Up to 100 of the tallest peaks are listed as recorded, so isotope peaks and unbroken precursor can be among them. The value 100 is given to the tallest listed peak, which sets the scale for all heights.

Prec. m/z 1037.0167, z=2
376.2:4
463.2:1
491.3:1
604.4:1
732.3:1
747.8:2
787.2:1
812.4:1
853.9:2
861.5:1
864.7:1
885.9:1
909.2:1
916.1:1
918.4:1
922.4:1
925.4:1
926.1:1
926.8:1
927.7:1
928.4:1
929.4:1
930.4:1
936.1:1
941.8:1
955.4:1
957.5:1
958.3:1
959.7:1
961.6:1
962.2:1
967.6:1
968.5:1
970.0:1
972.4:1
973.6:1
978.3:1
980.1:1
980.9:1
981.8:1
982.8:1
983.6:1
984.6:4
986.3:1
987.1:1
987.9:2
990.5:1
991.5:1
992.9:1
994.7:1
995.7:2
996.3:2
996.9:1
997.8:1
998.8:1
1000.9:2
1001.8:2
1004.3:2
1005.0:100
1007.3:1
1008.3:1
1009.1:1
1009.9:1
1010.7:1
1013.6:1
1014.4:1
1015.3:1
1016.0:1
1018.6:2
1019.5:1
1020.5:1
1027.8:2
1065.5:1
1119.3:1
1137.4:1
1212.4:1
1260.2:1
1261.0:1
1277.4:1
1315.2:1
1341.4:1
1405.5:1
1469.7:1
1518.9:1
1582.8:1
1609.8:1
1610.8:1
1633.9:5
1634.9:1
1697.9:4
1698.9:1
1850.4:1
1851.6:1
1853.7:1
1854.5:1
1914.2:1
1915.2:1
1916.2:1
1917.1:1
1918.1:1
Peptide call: (ac)-MEM(ox)EK(tmt)EFEQIDK(tmt)
Certainty: moderate
Close rivals: (ac)-M(ox)EMEK(tmt)EFEQIDK(tmt) (very weak)
Annotated peaks (first sequence):
376.2 → y1
747.8 → y8(2+)
1697.9 → b11
1698.9 → b11 isotope

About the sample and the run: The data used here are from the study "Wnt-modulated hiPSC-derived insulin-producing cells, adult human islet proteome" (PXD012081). Species of origin: Homo sapiens. Peptides were produced with trypsin as the protease. These are CID spectra acquired on Orbitrap Fusion. Expect fragment mass errors of up to 0.5 m/z.